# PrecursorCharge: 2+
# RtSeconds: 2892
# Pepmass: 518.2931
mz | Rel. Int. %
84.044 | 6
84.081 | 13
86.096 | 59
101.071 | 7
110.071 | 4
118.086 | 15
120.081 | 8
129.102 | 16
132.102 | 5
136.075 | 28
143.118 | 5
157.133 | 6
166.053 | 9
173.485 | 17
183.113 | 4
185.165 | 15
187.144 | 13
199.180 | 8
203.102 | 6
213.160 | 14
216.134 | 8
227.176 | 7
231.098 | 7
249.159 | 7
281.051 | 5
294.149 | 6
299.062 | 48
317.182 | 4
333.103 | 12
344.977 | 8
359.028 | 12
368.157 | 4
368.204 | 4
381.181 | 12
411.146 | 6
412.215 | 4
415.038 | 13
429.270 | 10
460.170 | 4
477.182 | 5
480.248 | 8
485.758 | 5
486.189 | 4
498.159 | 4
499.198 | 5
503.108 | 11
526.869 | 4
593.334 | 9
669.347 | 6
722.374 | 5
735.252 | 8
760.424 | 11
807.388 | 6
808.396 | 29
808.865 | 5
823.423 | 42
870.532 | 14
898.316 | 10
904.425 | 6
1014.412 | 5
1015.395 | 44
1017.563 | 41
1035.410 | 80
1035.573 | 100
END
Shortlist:
1. VLTELVSKM[Oxidation], secure
Formula: C45H82N10O15S; Explained intensity: 35%; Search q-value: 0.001; Neutral mass: 1034.572 Da; Residues the ladder does not order: V1-L2
Identified fragments: 166.053 -> y(1) | 294.149 -> y(2) | 381.181 -> y(3) | 480.248 -> y(4) | 593.334 -> y(5) | 722.374 -> y(6) | 823.423 -> y(7) | 412.215 -> y(7) 2+ | 213.160 -> b(2) | 870.532 -> b(8) | 317.182 -> y(3)-CH4SO | 185.165 -> a(2) | 1035.573 -> prec | 84.044 -> imm(E-H2O) | 84.081 -> imm(K-NH3) | 86.096 -> imm(L/I)

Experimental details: The sample material stems from Homo sapiens. The peptides went into the measurement without being digested by a protease. Spectra were acquired on Orbitrap Fusion.